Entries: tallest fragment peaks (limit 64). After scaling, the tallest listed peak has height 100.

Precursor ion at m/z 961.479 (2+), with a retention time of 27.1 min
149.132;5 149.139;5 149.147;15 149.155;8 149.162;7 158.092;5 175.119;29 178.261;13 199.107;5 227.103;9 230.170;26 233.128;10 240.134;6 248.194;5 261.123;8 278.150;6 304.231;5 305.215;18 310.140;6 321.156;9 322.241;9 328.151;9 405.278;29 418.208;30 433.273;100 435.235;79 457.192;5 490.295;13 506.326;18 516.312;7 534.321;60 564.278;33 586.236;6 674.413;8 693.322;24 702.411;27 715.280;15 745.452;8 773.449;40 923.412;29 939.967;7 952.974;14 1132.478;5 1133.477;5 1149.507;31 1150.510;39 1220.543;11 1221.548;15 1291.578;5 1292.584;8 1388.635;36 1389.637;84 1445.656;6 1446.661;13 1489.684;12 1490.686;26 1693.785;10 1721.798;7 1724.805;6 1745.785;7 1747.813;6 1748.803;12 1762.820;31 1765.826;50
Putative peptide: (+304.21)-QTPAAPETEEEPYR (near certain)
Modified residues: a TMTpro tag on the N-terminus
Molecular formula: C77[13C]7H129N19[15N]2O30
Calculated mass: 1920.9390 Da
Share of listed intensity explained: 67%
Bonds covered: 10 of 13
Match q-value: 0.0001
Precursor neutral mass: 1920.943 Da
Residues the ladder does not order: P6-E7, T8-E9, P12-Y13
Assignments: 158.092 y1-NH3, 175.119 y1, 199.107 internal-TP, 227.103 internal-PE, 233.128 internal-PY-CO, 240.134 internal-PAA, 261.123 internal-PY, 305.215 whole tag, 310.140 internal-PET-H2O, 321.156 y2-NH3, 328.151 internal-PET, 405.278 a1, 418.208 y3-NH3, 433.273 b1, 435.235 y3, 457.192 internal-PETE, 506.326 a2, 516.312 b2-H2O, 534.321 b2, 564.278 y4, 586.236 internal-PETEE, 674.413 a4, 693.322 y5, 702.411 b4, 715.280 internal-PETEEE, 745.452 a5, 773.449 b5, 923.412 y7, 952.974 precursor-NH3²⁺, 1132.478 y9-NH3, 1133.477 y9-NH3 13C, 1149.507 y9, 1150.510 y9 13C, 1220.543 y10, 1221.548 y10 13C, 1291.578 y11, 1388.635 y12, 1489.684 y13

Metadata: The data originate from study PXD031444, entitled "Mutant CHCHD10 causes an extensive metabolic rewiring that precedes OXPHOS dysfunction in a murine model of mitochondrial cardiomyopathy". The sample derives from Mus musculus. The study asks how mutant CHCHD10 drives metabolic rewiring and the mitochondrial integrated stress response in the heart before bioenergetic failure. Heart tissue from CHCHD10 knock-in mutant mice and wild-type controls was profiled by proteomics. Sample conditions: material: heart. The protease here was trypsin. Acquisition details: instrument Orbitrap Fusion Lumos, fragmentation HCD.